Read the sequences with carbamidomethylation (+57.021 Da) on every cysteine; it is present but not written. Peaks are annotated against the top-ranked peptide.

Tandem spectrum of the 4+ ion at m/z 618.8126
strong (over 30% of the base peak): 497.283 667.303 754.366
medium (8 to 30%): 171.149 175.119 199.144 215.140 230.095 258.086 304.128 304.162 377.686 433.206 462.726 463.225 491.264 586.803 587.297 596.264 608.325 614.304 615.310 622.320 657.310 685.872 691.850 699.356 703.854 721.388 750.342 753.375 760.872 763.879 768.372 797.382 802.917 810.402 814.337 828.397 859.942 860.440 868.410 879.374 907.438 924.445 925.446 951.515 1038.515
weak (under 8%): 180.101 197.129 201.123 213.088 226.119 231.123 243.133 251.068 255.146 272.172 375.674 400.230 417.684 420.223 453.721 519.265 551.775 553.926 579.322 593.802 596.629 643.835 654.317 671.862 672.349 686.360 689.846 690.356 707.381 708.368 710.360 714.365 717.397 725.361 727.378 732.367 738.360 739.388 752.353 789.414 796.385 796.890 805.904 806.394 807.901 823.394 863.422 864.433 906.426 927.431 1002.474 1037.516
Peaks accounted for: y6 at 754.366, y4 at 497.283, y6^2 at 377.686, a2 at 171.149, b16^2 at 721.388, b18^2 M+1 at 860.440, y1 at 175.119, y5 at 657.310, b15^2 at 685.872, b10 at 951.515, y7 at 868.410, b17^2 at 802.917, b2 at 199.144, int(PGPPAA) at 491.264, b18^2 at 859.942, y2 at 272.172, y3 at 400.230, y2-NH3 at 255.146, int(PGPPA) at 420.223
Sequence: VVGPIGGHPHPGPPAAYNPCPQPR, probability 99%
Monoisotopic mass: 2471.2281 Da
Mass error: -2.7 ppm
Matched intensity: 36%
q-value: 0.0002
Source protein: Uncharacterized protein (PMEA_00027653, A0AAU9XQI9)
Position in protein: 100-123
Precursor neutral mass: 2471.221 Da
Order not fixed by the main ion series: G3-H10, P11-A15
Looks chimeric with: KHEAIETDIM[Oxidation]AYEER (3+, m/z 617.62): y2 at 304.162, y3 at 433.206, b5 at 579.322, y4 at 596.264, y5 at 667.303, b6 at 708.368, y6 at 814.337, b8 at 924.445

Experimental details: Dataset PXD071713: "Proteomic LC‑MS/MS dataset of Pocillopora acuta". Sample source (organism): Pocillopora acuta. The sample: material: whole larvae (pool of 10); time: planula larva. Peptides were generated by digestion with trypsin. Spectra from Q Exactive HF, fragmentation method HCD.